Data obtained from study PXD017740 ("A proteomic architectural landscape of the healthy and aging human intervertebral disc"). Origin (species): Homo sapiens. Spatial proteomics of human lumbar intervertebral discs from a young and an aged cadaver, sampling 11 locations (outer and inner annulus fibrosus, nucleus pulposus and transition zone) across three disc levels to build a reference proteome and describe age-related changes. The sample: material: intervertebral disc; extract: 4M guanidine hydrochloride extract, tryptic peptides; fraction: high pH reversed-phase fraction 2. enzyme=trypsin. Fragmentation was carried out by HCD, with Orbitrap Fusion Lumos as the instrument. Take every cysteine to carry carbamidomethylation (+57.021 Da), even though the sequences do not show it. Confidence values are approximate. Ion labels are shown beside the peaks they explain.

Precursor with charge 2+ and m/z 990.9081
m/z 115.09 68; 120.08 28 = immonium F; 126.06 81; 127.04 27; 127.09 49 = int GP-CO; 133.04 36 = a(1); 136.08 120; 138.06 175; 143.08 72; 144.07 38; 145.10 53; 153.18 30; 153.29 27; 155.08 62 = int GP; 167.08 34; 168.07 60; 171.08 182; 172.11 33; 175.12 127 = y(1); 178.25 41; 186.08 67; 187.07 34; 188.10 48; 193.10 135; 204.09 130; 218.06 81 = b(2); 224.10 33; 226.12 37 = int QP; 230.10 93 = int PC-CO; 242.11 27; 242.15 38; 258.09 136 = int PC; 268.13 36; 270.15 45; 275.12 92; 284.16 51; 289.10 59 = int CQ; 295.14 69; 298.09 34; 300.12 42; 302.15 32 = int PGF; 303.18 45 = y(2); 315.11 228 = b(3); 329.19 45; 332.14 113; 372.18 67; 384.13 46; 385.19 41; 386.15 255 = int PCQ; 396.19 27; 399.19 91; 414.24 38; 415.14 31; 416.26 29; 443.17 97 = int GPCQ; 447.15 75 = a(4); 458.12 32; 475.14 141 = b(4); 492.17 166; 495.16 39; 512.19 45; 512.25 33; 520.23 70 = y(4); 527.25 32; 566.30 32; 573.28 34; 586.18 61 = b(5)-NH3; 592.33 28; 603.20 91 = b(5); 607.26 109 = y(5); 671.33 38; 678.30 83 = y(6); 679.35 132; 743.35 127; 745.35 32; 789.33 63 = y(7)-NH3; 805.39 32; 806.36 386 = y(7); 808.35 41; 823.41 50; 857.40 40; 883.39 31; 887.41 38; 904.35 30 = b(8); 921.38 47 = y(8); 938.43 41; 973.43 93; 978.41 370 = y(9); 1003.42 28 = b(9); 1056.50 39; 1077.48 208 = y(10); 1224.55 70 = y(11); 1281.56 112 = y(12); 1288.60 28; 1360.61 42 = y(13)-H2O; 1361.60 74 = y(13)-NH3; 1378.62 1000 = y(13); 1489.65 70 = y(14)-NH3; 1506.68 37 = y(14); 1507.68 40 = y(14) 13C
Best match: CGPCQPGFVGDQASGCQR (0.99)
Elemental formula: C78H121N27O28S3 | Theoretical neutral mass: 1979.8037 Da | Error: -1.0 ppm | Backbone bonds with an ion: 15 of 17 | From protein: Cartilage oligomeric matrix protein (COMP, P49747) | Species: Homo sapiens | Neutral mass: 1979.802 Da | Cleavage: one end was not made by the enzyme | Order taken from the database: C1-G2, G15-C16